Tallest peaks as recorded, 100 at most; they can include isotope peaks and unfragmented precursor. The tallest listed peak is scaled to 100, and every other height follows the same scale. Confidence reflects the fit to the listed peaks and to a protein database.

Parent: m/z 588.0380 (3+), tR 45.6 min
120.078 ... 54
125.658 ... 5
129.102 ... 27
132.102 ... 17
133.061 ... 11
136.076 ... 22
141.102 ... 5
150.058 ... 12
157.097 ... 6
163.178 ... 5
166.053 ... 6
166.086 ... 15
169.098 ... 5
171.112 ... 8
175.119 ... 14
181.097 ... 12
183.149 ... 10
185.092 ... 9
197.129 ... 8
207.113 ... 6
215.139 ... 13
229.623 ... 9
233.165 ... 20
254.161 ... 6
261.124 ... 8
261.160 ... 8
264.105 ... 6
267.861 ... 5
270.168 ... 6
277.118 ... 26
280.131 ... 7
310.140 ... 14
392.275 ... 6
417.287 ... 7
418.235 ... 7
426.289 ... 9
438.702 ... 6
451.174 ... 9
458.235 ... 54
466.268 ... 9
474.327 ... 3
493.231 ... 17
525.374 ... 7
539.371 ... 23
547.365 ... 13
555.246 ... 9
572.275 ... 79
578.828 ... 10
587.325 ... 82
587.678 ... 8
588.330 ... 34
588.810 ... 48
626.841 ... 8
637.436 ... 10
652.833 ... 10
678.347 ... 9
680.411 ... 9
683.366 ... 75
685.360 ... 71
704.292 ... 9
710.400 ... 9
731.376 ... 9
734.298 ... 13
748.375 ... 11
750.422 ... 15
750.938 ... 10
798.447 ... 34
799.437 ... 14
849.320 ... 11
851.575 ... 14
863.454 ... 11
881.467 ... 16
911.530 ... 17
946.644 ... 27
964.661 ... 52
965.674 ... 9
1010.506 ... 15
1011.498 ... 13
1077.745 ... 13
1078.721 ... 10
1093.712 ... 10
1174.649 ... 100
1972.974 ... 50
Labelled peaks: {"175.12": "y1", "181.10": "y3^2", "458.24": "y4", "229.62": "y4^2", "572.28": "y5", "685.36": "y6", "798.45": "y7", "911.53": "y8", "637.44": "b6", "851.58": "b8", "426.29": "b8^2", "964.66": "b9", "1077.75": "b10", "539.37": "b10^2", "555.25": "y5-17", "197.13": "b4-17^2", "417.29": "b8-18^2", "946.64": "b9-18", "474.33": "b9-17^2", "183.15": "a2"}
Plausible peptides:
1. LPKAKVLTILINPADR | secure
Calculated mass: 1761.0876 Da; Precursor error: +2.6 ppm; Backbone bonds with an ion: 8 of 15; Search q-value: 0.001; Source protein: Bifunctional heparan sulfate N-deacetylase/N-sulfotransferase 1 (NDST1, P52848); Organism: Homo sapiens; Precursor neutral mass: 1761.092 Da

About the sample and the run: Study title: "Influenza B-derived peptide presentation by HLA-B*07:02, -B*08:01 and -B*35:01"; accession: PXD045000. The origin of the sample is Homo sapiens. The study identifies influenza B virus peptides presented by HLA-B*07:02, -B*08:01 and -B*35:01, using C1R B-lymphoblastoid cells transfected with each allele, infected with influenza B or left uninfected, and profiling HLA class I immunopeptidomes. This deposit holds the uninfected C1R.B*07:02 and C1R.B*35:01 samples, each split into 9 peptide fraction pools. Conditions of this sample: strain: C1R.B*07:02; material: B-lymphoblastoid cells; genotype: transfected with HLA-B*07:02; treatment: uninfected; extract: HLA class I peptides immunopurified with W6/32 antibody; fraction: pool 7. No enzymatic digestion preceded the measurement of these peptides. Measured on Q Exactive.